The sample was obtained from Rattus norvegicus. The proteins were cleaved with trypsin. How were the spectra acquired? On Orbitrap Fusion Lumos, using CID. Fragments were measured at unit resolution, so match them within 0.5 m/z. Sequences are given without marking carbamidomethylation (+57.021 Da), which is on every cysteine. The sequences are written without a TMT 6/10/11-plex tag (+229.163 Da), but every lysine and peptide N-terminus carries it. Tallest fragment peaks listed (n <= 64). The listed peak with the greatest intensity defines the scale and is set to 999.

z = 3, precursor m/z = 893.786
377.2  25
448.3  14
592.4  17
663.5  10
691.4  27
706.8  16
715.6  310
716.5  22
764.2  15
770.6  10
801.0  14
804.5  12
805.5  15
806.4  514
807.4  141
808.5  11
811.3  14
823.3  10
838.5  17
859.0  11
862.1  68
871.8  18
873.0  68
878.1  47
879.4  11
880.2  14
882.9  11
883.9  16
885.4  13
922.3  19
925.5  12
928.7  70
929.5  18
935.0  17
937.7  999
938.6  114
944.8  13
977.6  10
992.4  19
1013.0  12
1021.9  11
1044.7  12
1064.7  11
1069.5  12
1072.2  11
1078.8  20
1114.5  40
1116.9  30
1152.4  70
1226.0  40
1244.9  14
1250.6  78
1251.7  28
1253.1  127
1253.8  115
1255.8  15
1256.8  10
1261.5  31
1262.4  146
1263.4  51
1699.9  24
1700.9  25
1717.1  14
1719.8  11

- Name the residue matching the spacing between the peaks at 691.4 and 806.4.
  Observed difference: 115.0. Matching residue: aspartate (D). Residue mass: 115.0.

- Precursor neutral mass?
  2678.336 Da [(m/z − 1.00728) × 3].

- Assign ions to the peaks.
  b1 377.2
b5 691.4
y10^2 715.6
b6 806.4
b6 iso1 807.4
b12^2 878.1
y14^2 937.7
b16^2 1078.8
b17^2 1114.5
y18^2 1116.9
y19^2 1152.4
b10 1250.6
b10 iso1 1251.7
b19^2 1253.1

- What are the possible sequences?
  FAGSVDPTMDKFNSSIAYDR 99%

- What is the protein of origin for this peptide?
  Argininosuccinate lyase (Asl, P20673), residues 13 to 32.